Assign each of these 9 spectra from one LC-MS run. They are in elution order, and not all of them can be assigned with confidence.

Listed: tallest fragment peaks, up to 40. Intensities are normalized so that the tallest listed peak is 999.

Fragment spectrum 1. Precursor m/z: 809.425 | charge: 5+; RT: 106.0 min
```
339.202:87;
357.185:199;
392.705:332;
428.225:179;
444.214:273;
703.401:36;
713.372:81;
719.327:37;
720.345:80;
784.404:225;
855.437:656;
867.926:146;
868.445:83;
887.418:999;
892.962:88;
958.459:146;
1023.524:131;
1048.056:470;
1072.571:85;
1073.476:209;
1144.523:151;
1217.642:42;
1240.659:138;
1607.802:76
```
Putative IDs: no confident match
Neutral mass: 4042.089 Da

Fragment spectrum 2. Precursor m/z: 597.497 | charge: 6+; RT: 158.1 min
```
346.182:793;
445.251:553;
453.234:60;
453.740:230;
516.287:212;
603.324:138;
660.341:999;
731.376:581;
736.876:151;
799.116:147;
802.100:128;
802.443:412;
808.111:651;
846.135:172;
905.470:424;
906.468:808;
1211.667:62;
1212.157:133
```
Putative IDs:
1) MGTIESLRPVKIEGTKTPIGGGAGAIVGGVAGSAVGGGR at M+2 | possible
Neutral mass: 3578.938 Da (M+2 peak)
Explained peaks:
346.182  y4
445.251  y5
516.287  y6
603.324  y7
660.341  y8
731.376  y9
808.111  b25+++
1211.667  b25++

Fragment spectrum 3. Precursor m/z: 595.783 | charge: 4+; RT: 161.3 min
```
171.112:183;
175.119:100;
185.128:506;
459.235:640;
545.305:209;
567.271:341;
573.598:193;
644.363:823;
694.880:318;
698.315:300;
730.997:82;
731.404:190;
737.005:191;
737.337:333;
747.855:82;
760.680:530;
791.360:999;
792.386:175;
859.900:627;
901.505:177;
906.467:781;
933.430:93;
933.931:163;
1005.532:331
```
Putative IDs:
1) VAEDVFHSVFDTDAEGRPTMR at M+1 | confident
Neutral mass: 2379.103 Da (M+1 peak)
Explained peaks:
171.112  b2
175.119  y1
459.235  y8++
567.271  y10++
573.598  y15+++
698.315  y12++
737.005  y19+++
737.337  y19+++ iso1
747.855  y13++
760.680  y20+++
791.360  y14++
859.900  y15++
933.430  y16++
933.931  y16++ iso1

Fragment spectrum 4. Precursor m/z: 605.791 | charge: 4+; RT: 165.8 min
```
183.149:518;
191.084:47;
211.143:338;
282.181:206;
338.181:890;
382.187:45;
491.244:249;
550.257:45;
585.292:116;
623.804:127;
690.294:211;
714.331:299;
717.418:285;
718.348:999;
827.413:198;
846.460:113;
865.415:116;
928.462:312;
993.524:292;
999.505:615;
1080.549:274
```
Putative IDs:
1) QFMKGDPDGPVPFHFPAPDYR at M+2 | probable
Neutral mass: 2419.135 Da (M+2 peak)
Explained peaks:
338.181  y2
382.187  int PFH
550.257  y4
623.804  y10++
690.294  b6-NH3
718.348  y6
865.415  y7

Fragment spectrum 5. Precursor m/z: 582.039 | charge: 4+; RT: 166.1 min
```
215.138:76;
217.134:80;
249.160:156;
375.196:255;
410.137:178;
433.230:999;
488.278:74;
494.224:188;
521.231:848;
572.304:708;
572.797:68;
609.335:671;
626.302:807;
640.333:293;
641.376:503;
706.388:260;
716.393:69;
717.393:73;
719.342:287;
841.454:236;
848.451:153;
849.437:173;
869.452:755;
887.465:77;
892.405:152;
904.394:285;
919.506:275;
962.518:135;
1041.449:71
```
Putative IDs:
1) ELLRDPYWPLHADDDLGGNK at M+1 | probable
Neutral mass: 2324.127 Da (M+1 peak)
Explained peaks:
215.138  a2
375.196  y4
488.278  y5
521.231  y10++
609.335  b5-H2O
626.302  y12++
706.388  b6-H2O
719.342  y13++
869.452  b7-H2O
887.465  b7
904.394  y9
1041.449  y10

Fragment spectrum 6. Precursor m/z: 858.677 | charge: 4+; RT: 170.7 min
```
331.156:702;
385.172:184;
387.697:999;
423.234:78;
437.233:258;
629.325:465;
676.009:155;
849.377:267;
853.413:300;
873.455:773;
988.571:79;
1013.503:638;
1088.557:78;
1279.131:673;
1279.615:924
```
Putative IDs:
1) HGLSHELVPTADFPALYFDKGC[+57.0215]VDAVRESAK at M+2 | possible
Neutral mass: 3430.679 Da (M+2 peak)
Explained peaks:
331.156  b6++
385.172  int PTAD
387.697  b7++
437.233  b8++
629.325  b12++
676.009  y18+++
873.455  b8
1013.503  y18++
1279.131  y23++

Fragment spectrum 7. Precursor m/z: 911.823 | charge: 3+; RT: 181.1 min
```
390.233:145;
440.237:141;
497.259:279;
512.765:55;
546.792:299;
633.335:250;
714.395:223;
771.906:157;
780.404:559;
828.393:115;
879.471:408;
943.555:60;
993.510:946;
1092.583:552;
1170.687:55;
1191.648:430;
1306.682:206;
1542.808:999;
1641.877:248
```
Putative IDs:
1) RVVYDFVNVVN[+0.9840]GEANLQQALIKDK | probable
Neutral mass: 2732.447 Da
Explained peaks:
390.233  y3
440.237  b7++
497.259  b8++
546.792  b9++
633.335  b5
714.395  y13++
771.906  y14++
780.404  b6
879.471  b7
943.555  y8
993.510  b8
1092.583  b9
1170.687  y10
1191.648  b10
1306.682  b11
1542.808  y14
1641.877  y15

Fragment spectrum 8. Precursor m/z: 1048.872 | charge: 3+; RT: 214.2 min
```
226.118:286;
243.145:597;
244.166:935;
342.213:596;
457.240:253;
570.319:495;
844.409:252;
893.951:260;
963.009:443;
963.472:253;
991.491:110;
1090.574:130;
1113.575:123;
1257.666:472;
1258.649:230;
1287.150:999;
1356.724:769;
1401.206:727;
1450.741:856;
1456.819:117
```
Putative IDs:
1) NKVDIYETPFDN[+0.9840]LHVVTATAELADLQPK at M+2 | probable
Neutral mass: 3143.594 Da (M+2 peak)
Explained peaks:
226.118  b2-NH3
243.145  b2
244.166  y2
342.213  b3
457.240  b4
570.319  b5
844.409  b14++
893.951  b15++
963.472  b8
1090.574  y20++
1257.666  y12
1287.150  y23++
1356.724  y13
1401.206  y25++
1450.741  y26++

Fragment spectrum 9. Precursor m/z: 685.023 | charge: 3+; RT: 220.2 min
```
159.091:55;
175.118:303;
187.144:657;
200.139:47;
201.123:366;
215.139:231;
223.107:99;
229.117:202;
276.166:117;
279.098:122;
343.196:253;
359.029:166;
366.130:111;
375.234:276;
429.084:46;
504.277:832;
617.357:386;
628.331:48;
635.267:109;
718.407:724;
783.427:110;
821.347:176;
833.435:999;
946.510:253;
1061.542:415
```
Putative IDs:
1) TLQVADLSYDLDTLEVTR at M+1 | confident
Neutral mass: 2052.047 Da (M+1 peak)
Explained peaks:
175.118  y1
187.144  a2
201.123  int LS
215.139  b2
229.117  int DL
276.166  y2
279.098  int YD
343.196  b3
366.130  int SYD
375.234  y3
504.277  y4
617.357  y5
628.331  b6
718.407  y6
833.435  y7
946.510  y8
1061.542  y9

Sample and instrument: Organism: Pseudomonas putida KT2440. Cleaved with trypsin. Which instrument? LTQ Orbitrap XL.